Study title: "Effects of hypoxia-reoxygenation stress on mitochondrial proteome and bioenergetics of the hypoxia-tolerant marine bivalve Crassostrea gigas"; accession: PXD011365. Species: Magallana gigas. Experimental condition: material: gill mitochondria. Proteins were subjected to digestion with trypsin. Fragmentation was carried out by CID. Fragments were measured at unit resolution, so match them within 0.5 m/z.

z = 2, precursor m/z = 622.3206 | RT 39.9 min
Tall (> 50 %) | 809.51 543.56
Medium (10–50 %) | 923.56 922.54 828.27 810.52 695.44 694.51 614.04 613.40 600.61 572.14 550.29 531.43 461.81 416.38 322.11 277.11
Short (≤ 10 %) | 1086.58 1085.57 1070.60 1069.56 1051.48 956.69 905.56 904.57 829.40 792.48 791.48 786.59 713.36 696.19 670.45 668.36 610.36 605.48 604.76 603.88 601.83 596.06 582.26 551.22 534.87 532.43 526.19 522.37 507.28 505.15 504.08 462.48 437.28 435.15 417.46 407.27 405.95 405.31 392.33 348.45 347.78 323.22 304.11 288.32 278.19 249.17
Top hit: TGYIDYDKLR (99%)
PTMs: none; Formula: C56H86N14O18; Monoisotopic mass: 1242.6245 Da; Mass error: +1.8 ppm; Share of listed intensity explained: 82%; Neutral mass: 1242.627 Da; Order not shown by the fragments: none
Annotated peaks: 288.32 [y2], 322.11 [b3], 405.31 [y6^2], 407.27 [a4], 416.38 [y3], 417.46 [y3 13C], 435.15 [b4], 461.81 [y7^2], 522.37 [a5], 531.43 [y4], 532.43 [y4 13C], 543.56 [y8^2], 550.29 [b5], 551.22 [b5 13C], 572.14 [y9^2], 613.40 [prec-18^2], 694.51 [y5], 713.36 [b6], 791.48 [y6-18], 809.51 [y6], 810.52 [y6 13C], 828.27 [b7], 829.40 [b7 13C], 904.57 [y7-18], 922.54 [y7], 923.56 [y7 13C], 1051.48 [b9-18], 1069.56 [b9], 1070.60 [b9 13C], 1085.57 [y8], 1086.58 [y8 13C]